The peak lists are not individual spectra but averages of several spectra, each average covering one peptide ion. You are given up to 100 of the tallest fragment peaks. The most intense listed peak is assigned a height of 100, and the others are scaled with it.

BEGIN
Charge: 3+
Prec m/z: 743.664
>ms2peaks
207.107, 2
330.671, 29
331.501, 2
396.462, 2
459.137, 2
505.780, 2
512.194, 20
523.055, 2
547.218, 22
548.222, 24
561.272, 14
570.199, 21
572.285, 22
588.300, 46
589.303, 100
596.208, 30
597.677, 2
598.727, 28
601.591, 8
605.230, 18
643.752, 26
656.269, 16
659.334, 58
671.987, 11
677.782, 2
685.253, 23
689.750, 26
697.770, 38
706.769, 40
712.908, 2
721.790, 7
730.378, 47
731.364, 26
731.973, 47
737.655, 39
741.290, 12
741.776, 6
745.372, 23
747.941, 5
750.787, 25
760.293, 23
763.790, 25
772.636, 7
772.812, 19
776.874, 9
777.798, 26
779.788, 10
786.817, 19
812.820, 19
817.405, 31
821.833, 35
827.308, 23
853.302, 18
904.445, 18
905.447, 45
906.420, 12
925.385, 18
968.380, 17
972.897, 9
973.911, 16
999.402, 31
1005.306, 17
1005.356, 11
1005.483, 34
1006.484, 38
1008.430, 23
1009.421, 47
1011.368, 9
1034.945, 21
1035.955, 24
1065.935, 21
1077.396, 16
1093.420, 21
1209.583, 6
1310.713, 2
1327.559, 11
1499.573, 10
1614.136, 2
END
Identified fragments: b10²⁺ at 547.218, y5 at 588.300, b6 at 656.269, y6 at 659.334, b13-H2O²⁺ at 697.770, b13²⁺ at 706.769, y7 at 730.378, prec-H2O³⁺ at 737.655, b14-H2O²⁺ at 741.290, b14-NH3²⁺ at 741.776, b16-NH3²⁺ at 812.820, y8 at 817.405, y9 at 904.445, b19-H2O²⁺ at 968.380, y18²⁺ at 972.897, y19-H2O²⁺ at 999.402, b9-NH3 at 1005.356, y10 at 1005.483, y10 M+1 at 1006.484, y19²⁺ at 1008.430, b10 at 1093.420, b14 at 1499.573
Top hit: VNAPNC[+57.0215]HDNAMTSSAAPSQTR (0.99)
Modified residues: carbamidomethylation on C6
Monoisotopic mass: 2227.9699 Da
Intensity explained: 36%

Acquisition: The material is from Zea mays. Peptide fragmentation: CID.